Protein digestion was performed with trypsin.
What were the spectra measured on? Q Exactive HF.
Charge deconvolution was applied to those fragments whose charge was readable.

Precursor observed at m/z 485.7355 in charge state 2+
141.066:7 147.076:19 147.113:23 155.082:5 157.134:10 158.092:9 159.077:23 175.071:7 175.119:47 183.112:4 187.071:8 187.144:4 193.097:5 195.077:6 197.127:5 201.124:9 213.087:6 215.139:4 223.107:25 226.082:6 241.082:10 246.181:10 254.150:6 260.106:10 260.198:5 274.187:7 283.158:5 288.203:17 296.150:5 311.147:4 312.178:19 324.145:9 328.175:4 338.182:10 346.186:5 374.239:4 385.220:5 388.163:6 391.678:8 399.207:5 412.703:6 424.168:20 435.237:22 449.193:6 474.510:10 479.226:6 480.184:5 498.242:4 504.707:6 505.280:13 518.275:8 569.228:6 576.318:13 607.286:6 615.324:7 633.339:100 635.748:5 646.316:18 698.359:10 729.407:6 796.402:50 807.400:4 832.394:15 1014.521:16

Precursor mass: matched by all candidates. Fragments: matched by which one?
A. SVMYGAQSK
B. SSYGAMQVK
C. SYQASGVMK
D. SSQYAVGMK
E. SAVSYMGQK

B. Totals of matched b and y ions: 1 for A, 8 for B, 1 for C, 4 for D and 2 for E.

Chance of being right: 0.99
Assigned peaks:
a2 147.076
y1 147.113
b2 175.071
y2 246.181
GAM internal 260.106
y3 374.239
GAMQ internal 388.163
y4 505.280
y5 576.318
y6 633.339
y7 796.402